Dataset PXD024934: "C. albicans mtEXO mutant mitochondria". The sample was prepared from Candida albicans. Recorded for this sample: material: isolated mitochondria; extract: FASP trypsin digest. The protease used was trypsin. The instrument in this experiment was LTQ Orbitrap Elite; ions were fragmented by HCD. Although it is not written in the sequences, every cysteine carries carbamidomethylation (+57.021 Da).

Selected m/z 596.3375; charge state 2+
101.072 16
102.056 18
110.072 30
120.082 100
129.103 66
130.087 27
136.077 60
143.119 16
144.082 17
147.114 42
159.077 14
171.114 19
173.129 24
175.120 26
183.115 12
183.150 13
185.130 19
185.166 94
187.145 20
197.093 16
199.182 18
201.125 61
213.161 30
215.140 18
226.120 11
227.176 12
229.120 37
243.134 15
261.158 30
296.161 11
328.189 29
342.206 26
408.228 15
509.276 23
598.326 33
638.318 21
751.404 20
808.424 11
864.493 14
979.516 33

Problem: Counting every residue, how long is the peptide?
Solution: Its length is 10 residues.

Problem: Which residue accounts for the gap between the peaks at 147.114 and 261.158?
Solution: The gap is 114.044, which matches asparagine (N), residue mass 114.043.

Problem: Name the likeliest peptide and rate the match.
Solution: VLDLLETFNK (firm, 99%)

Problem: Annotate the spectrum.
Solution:
147.114 → y(1)+
261.158 → y(2)+
408.228 → y(3)+
509.276 → y(4)+
638.318 → y(5)+
751.404 → y(6)+
864.493 → y(7)+
979.516 → y(8)+
213.161 → b(2)+
328.189 → b(3)+
129.103 → y(1)-H2O+
130.087 → y(1)-NH3+
185.166 → a(2)+
199.182 → LL-CO internal
201.125 → LD-CO internal
215.140 → LE-CO internal
227.176 → LL internal
229.120 → LD internal
243.134 → LE internal
342.206 → LDL internal
102.056 → imm. E
120.082 → imm. F

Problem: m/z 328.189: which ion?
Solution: The ion b(3)+ gives the peak at m/z 328.189; it corresponds to the first 3 residues (VLD), charge 1+.

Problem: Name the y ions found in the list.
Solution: y1, y2, y3, y4, y5, y6, y7 and y8.

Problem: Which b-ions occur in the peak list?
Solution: b2 and b3.